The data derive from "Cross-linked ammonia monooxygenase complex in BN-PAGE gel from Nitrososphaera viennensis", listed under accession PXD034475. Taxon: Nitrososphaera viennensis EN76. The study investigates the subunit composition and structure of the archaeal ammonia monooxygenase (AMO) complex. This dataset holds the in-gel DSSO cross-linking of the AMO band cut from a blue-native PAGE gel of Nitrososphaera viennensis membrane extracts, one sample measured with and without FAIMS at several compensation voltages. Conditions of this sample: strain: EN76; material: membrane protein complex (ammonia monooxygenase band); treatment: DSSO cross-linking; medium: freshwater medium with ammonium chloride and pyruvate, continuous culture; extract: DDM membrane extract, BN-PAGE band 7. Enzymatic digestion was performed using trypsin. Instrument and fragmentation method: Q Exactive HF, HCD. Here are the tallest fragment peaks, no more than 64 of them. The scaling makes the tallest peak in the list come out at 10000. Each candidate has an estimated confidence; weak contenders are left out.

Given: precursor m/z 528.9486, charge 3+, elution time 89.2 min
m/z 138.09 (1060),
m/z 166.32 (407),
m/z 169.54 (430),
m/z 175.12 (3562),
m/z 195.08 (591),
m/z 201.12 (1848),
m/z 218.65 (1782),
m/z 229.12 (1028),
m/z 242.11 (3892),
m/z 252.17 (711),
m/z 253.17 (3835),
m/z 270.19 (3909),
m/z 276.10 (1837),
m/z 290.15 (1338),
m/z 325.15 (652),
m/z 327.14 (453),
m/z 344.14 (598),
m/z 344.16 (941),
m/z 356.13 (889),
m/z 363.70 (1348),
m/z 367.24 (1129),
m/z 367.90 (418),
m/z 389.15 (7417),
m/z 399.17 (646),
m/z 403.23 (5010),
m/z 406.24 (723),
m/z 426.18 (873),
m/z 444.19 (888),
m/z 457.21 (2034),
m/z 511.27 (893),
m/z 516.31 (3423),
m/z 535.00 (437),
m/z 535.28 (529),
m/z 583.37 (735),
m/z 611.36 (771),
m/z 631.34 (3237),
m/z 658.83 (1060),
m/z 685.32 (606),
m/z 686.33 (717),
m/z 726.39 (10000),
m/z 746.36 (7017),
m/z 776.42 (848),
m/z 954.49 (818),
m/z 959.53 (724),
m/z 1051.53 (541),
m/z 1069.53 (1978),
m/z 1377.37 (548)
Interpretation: LRPPFDIDDILDR (confidence 0.99)
Modifications: none
Precursor error: -4.3 ppm
Bonds covered: 10 of 12
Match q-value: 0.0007
Species: Nitrososphaera viennensis
Order not shown by the fragments: L1-R2, P4-F5
Peak annotations: 175.12 [y1] | 201.12 [DI-CO internal] | 229.12 [DI internal] | 253.17 [b2-NH3] | 270.19 [b2] | 290.15 [y2] | 344.14 [DID internal] | 363.70 [b6²⁺] | 367.24 [b3] | 403.23 [y3] | 457.21 [PPFD internal] | 516.31 [y4] | 583.37 [a5] | 611.36 [b5] | 631.34 [y5] | 685.32 [PPFDID internal] | 726.39 [b6] | 746.36 [y6] | 954.49 [b8] | 1051.53 [b9-H2O] | 1069.53 [b9]